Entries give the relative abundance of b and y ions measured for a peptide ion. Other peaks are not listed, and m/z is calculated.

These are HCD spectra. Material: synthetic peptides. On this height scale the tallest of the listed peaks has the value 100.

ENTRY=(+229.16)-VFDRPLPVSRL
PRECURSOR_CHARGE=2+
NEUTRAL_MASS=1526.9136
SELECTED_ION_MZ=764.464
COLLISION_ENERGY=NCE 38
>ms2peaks
591.334|100 = b3; 698.917|59 = b10(2+); 469.301|54 = y8(2+); 781.493|42 = y7; 329.239|40 = b1;
747.435|28 = b4; 937.594|20 = y8; 571.356|14 = y5; 476.307|13 = b2; 620.866|11 = b9(2+);
1240.725|8 = b9; 577.350|7 = b8(2+); 288.203|5 = y2; 375.235|5 = y3; 479.290|4 = b6(2+);
527.816|4 = b7(2+); 600.348|4 = y10(2+); 957.572|4 = b6; 1199.690|4 = y10; 1153.693|3 = b8;
526.814|2 = y9(2+); 1052.621|2 = y9
$$$$

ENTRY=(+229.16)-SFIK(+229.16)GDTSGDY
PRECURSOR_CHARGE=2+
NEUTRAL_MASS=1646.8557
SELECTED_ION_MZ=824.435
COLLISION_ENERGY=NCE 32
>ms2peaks
733.898|100 = b10(2+); 553.834|91 = b6(2+); 647.874|13 = b8(2+); 604.358|11 = b7(2+); 464.271|10 = b2;
577.355|10 = b3; 676.385|10 = b9(2+); 317.202|9 = b1; 1071.516|9 = y8; 1331.668|6 = y10;
496.321|4 = b5(2+); 1184.600|4 = y9; 182.081|2 = y1; 934.613|2 = b4; 1106.661|2 = b6
$$$$

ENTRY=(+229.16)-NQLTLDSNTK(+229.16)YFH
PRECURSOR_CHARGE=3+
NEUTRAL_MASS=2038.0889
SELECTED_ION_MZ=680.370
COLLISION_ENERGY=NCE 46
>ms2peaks
156.077|100 = y1; 472.272|65 = b2; 344.213|38 = b1; 585.356|21 = b3; 686.403|14 = b4;
303.145|9 = y2; 914.514|5 = b6; 799.488|2 = b5; 466.208|1 = y3; 823.466|1 = y4
$$$$

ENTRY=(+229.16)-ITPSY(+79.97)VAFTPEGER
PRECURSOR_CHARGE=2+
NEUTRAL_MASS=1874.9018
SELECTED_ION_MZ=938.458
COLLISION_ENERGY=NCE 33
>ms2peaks
444.302|100 = b2; 343.254|94 = b1; 587.278|45 = y5; 1432.614|41 = y12; 361.183|38 = y3;
175.119|28 = y1; 1533.662|25 = y13; 688.326|22 = y6; 906.432|14 = y8; 1041.522|12 = b7;
1188.590|12 = b8; 835.394|11 = y7; 970.485|9 = b6; 716.811|6 = y12(2+); 871.416|6 = b5;
1289.638|6 = b9; 1701.797|6 = b13; 1005.500|5 = y9; 1335.562|5 = y11; 628.387|4 = b4;
304.162|3 = y2; 767.335|3 = y13(2+); 1248.530|3 = y10; 490.226|2 = y4; 541.355|1 = b3
$$$$

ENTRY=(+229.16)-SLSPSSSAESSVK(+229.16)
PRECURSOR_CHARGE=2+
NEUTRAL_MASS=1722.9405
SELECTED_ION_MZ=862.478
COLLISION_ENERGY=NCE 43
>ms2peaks
317.202|100 = b1; 430.286|39 = b2; 517.318|33 = b3; 376.276|32 = y1; 475.344|9 = y2;
649.408|9 = y4; 562.376|7 = y3; 701.403|5 = b5; 788.435|5 = b6; 875.467|5 = b7;
778.451|3 = y5; 849.488|3 = y6; 946.504|3 = b8; 1075.547|3 = b9; 936.520|2 = y7;
1162.579|2 = b10; 1023.552|1 = y8; 1207.637|1 = y10
$$$$

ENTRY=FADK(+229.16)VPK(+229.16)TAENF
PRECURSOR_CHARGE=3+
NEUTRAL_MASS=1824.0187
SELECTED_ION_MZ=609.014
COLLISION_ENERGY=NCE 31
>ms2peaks
1035.567|100 = y7; 773.456|42 = b10(2+); 346.202|40 = b4(2+); 622.892|33 = b7(2+); 691.398|29 = b4;
790.466|21 = b5; 708.934|18 = b9(2+); 803.964|17 = y10(2+); 166.086|13 = y1; 830.477|13 = b11(2+);
219.113|10 = b2; 334.140|9 = b3; 673.416|9 = b8(2+); 746.450|9 = y9(2+); 839.482|9 = y11(2+);
280.129|8 = y2; 518.287|6 = y7(2+); 395.737|4 = b5(2+); 938.514|4 = y6
$$$$

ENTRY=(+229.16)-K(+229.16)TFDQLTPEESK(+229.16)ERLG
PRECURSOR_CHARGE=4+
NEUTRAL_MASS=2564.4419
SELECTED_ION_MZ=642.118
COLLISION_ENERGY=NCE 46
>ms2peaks
475.789|100 = b4(2+); 539.818|42 = b5(2+); 637.351|13 = y9(2+); 345.224|11 = y3; 596.361|11 = b6(2+);
1273.695|10 = y9; 344.742|8 = b2(2+); 418.276|7 = b3(2+); 459.782|7 = y6(2+); 524.303|7 = y7(2+);
294.218|6 = b1(2+); 950.571|5 = b4; 474.267|4 = y4; 646.884|4 = b7(2+); 687.875|3 = y10(2+);
189.123|2 = y2; 587.428|2 = b1; 588.825|2 = y8(2+); 808.446|2 = y12(2+); 918.557|2 = y6;
1047.600|2 = y7; 1078.630|2 = b5; 1176.642|2 = y8; 1374.743|2 = y10; 744.417|1 = y11(2+);
824.453|1 = b10(2+)
$$$$

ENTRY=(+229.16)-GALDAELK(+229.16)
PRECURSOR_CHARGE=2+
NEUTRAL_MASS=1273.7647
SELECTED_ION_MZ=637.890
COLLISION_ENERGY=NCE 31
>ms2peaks
586.340|100 = b4; 689.440|91 = y4; 376.276|35 = y1; 786.419|35 = b6; 489.360|30 = y2;
804.466|26 = y5; 899.504|24 = b7; 917.551|24 = y6; 358.229|20 = b2; 471.313|18 = b3;
657.377|13 = b5; 287.192|10 = b1; 618.402|9 = y3; 988.588|8 = y7
$$$$

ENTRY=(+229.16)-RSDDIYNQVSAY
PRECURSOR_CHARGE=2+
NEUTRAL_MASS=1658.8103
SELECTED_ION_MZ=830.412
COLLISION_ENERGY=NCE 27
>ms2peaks
611.307|100 = b8(2+); 704.357|68 = b10(2+); 660.841|64 = b9(2+); 739.875|39 = b11(2+); 703.357|20 = b4;
1221.606|16 = b8; 1093.548|13 = b7; 547.277|12 = b7(2+); 1320.675|12 = b9; 588.330|10 = b3;
182.081|9 = y1; 979.505|8 = b6; 816.441|7 = b5; 253.118|6 = y2; 340.150|3 = y3;
490.256|3 = b6(2+); 1407.707|3 = b10; 386.271|1 = b1; 439.219|1 = y4; 567.277|1 = y5;
957.468|1 = y8
$$$$

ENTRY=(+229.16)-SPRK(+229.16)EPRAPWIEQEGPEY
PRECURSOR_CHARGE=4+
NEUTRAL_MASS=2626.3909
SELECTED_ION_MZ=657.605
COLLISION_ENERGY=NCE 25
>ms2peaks
740.748|100 = b15(3+); 816.113|48 = b17(3+); 721.741|33 = b14(3+); 678.727|18 = b13(3+); 182.081|16 = y1;
636.040|12 = b12(3+); 408.177|8 = y3; 528.832|6 = b5(2+); 352.890|3 = b5(3+); 773.099|3 = b16(3+);
465.198|2 = y4; 593.026|2 = b11(3+); 953.557|2 = b12(2+); 1082.107|2 = b14(2+); 555.331|1 = b10(3+);
1017.586|1 = b13(2+); 1110.618|1 = b15(2+)
$$$$

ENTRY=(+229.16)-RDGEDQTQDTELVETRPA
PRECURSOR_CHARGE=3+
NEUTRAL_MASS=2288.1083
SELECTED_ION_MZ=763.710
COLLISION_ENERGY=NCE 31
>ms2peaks
401.698|100 = b5(2+); 637.794|73 = b9(2+); 251.153|68 = b2(2+); 444.257|37 = y4; 752.839|37 = b11(2+);
1015.542|32 = y9; 672.367|27 = y6; 785.452|27 = y7; 573.299|24 = y5; 809.381|24 = b12(2+);
501.298|20 = b2; 923.437|20 = b14(2+); 1130.569|20 = y10; 580.281|17 = b8(2+); 914.494|17 = y8;
187.108|15 = y2; 465.728|15 = b6(2+); 688.318|15 = b10(2+); 858.916|15 = b13(2+); 516.251|12 = b7(2+);
1487.734|12 = y13; 802.389|10 = b5; 344.185|7 = b4(2+); 193.639|5 = b1(2+); 343.209|5 = y3;
386.271|5 = b1; 894.916|5 = y16(2+); 1031.495|5 = b7; 1258.627|5 = y11; 1788.825|5 = y16;
930.448|2 = b6; 973.961|2 = b15(2+); 1602.761|2 = y14
$$$$